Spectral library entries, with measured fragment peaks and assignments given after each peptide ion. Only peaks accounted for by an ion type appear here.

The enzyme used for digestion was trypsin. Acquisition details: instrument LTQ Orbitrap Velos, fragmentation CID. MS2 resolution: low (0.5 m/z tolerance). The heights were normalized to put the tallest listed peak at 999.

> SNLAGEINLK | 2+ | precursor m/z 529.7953
202.0 197 b2
315.1 265 b3
358.2 46 a4
368.2 29 b4-18
369.2 116 b4-17
370.2 15 b4-17+i
374.2 87 y3
386.2 256 b4
387.3 12 b4+i
429.3 77 y8(2+)
443.2 28 b5
486.3 32 y9(2+)
487.2 281 y4
488.3 19 y4+i
520.9 355 precursor-18(2+)
555.3 35 b6-17
572.4 48 b6
616.4 69 y5
668.3 40 b7-17
669.5 12 b7-17+i
673.4 999 y6
674.4 108 y6+i
685.4 40 b7
744.4 803 y7
745.4 103 y7+i
799.3 22 b8
857.5 328 y8
858.5 58 y8+i
912.4 41 b9
Est. probability: 0.99

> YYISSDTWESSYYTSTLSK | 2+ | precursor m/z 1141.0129
448.3 87 y4
535.3 182 y5
636.3 288 y6
637.5 67 y6+i
799.5 416 y7
800.5 169 y7+i
830.3 92 b7
912.5 80 y16-18(2+)
921.7 78 y16(2+)
962.5 427 y8
963.6 165 y8+i
978.3 414 y17(2+)
998.5 188 b8-18
1016.4 173 b8
1017.5 118 b8+i
1049.6 490 y9
1050.5 155 y9+i
1118.6 195 y10-18
1119.7 90 y10-18+i
1127.6 124 b9-18
1128.6 83 b9-18+i
1232.6 109 b10
1247.6 69 y11-18
1265.6 999 y11
1266.6 550 y11+i
1319.5 96 b11
1451.7 570 y12
1452.7 329 y12+i
1464.7 158 b12-18
1482.6 80 b12
1483.5 89 b12+i
1552.7 303 y13
1553.7 233 y13+i
1645.6 97 b13
1646.7 69 b13+i
1667.9 314 y14
1668.8 156 y14+i
1746.7 109 b14
1747.7 80 b14+i
1754.9 310 y15
1755.7 194 y15+i
1823.8 107 y16-18
1841.9 420 y16
1842.8 443 y16+i
1916.7 84 b16-18
Est. probability: 0.99

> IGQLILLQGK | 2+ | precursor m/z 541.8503
204.1 77 y2
299.2 359 b3
314.2 75 y3-18
315.2 111 y3-17
332.2 261 y3
384.3 141 a4
412.2 357 b4
413.3 52 b4+i
445.3 674 y4
446.3 91 y4+i
456.8 250 y8(2+)
508.4 115 b5-17
509.4 32 b5-17+i
525.4 513 b5
526.3 150 b5+i
533.2 519 precursor-18(2+)
558.4 999 y5
559.4 181 y5+i
610.5 54 a6
621.5 80 b6-17
638.5 455 b6
639.5 121 b6+i
671.5 898 y6
672.5 300 y6+i
734.4 65 b7-17
735.6 28 b7-17+i
751.5 320 b7
752.6 81 b7+i
784.6 596 y7
785.6 210 y7+i
862.6 36 b8-17
879.6 229 b8
880.6 68 b8+i
912.7 72 y8
969.6 167 y9
970.7 69 y9+i
Est. probability: 0.99

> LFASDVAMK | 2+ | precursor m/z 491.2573
233.1 227 a2
261.1 260 b2
419.2 14 b4
434.8 25 y8(2+)
482.3 128 precursor-18(2+)
563.3 28 y5
650.3 133 y6
651.4 15 y6+i
703.3 11 y7-18
721.4 999 y7
722.3 149 y7+i
868.4 69 y8
869.6 11 y8+i
Est. probability: 0.99

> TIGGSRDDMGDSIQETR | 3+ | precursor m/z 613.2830
187.0 34 a2
215.0 21 b2
533.3 69 y4
534.2 11 y4+i
596.7 26 b12(2+)
644.4 27 b13-18(2+)
784.0 21 y14(2+)
803.6 91 y15-18(2+)
812.5 999 y15(2+)
Est. probability: 0.99

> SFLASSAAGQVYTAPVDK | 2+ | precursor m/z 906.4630
458.2 999 y4
459.3 88 y4+i
488.3 69 b5-18
529.3 253 y5
530.3 54 y5+i
630.4 362 y6
646.4 109 b7-18
664.5 58 b7
717.4 231 b8-18
735.6 87 b8
774.4 65 b9-18
789.6 81 y16(2+)
792.5 78 b9
793.5 632 y7
794.5 144 y7+i
892.6 304 y8
893.4 107 y8+i
897.4 86 precursor-18(2+)
1001.6 184 b11-18
1019.6 337 b11
1077.6 772 y10
1078.7 312 y10+i
1148.6 570 y11
1149.6 153 y11+i
1182.6 179 b12
1183.7 79 b12+i
1219.7 157 y12
1220.8 61 y12+i
1265.7 88 b13-18
1266.8 64 b13-18+i
1283.6 272 b13
1284.7 89 b13+i
1306.8 138 y13
1336.7 694 b14-18
1337.7 263 b14-18+i
1354.6 699 b14
1355.7 327 b14+i
1393.9 164 y14
1394.8 63 y14+i
Est. probability: 0.99